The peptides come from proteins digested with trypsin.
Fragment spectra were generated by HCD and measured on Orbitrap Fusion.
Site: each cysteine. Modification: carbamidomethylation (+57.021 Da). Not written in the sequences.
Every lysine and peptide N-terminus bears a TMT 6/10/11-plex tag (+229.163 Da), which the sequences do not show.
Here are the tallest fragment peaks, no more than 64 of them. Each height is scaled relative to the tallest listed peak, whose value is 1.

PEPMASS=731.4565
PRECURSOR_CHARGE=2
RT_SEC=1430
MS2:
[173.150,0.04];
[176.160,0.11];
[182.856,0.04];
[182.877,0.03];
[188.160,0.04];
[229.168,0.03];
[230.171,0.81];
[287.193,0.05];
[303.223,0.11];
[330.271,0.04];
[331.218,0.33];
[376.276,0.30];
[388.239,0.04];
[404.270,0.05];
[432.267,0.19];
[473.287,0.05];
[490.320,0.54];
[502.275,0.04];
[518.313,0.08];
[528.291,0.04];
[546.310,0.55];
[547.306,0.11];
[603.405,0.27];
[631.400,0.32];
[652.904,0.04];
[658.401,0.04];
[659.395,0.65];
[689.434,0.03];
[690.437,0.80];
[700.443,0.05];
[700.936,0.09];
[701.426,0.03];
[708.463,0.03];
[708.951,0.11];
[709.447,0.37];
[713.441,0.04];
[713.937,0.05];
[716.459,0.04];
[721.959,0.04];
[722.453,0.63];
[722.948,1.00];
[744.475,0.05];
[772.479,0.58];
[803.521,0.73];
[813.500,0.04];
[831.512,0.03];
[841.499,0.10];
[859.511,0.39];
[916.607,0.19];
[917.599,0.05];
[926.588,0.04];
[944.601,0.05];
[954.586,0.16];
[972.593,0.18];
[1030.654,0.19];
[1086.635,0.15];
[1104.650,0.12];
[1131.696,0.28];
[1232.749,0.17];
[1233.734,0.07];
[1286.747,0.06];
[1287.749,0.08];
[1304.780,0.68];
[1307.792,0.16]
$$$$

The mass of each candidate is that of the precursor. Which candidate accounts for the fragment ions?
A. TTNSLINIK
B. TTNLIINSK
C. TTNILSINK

C fits best. Compare the matched b and y ions: 10 for A, 12 for B and 16 for C.

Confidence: confident
Ions assigned: 722.948 (parent-NH3^2) | 230.171 (intact tag) | 690.437 (y4) | 803.521 (y5) | 659.395 (b4) | 722.453 (parent-H2O^2) | 772.479 (b5) | 546.310 (b3) | 490.320 (y2) | 859.511 (b6) | 331.218 (b1) | 631.400 (a4) | 376.276 (y1) | 1131.696 (y8) | 603.405 (y3) | 1030.654 (y7) | 916.607 (y6) | 432.267 (b2) | 972.593 (b7) | 954.586 (b7-H2O) | 1086.635 (b8) | 303.223 (a1) | 841.499 (b6-H2O) | 518.313 (a3) | 944.601 (a7) | 404.270 (a2) | 831.512 (a6)